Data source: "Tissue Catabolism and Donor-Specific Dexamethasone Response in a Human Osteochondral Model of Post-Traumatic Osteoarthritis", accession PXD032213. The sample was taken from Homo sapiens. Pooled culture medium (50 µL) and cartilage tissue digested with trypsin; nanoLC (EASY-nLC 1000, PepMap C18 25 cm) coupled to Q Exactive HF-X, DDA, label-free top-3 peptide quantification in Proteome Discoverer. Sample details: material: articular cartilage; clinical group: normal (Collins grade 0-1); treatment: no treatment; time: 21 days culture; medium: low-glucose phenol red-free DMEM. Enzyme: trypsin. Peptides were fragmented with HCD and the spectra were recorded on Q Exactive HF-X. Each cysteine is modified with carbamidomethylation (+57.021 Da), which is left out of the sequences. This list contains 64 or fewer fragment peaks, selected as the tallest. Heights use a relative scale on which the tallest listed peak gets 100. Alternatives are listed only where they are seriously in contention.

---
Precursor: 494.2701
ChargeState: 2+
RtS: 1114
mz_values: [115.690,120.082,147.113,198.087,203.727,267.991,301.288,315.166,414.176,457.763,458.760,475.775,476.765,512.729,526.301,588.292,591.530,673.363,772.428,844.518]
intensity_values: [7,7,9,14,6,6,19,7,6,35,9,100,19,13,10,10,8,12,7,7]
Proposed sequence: GSAVFHEIK
Chance of being right: 99%
PTMs: none
Molecular formula: C45H70N12O13
Monoisotopic mass: 986.5185 Da
Precursor error: +7.2 ppm
Bonds covered: 4 of 8
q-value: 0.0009
Source protein: Cartilage intermediate layer protein 1 (CILP, O75339)
Species: Homo sapiens
Stretches of unproven order: G1-A3, H6-I8
Assigned peaks:
120.082,immonium F
147.113,y1
198.087,b3-H2O
315.166,b4
414.176,int FHE
526.301,y4
673.363,y5
772.428,y6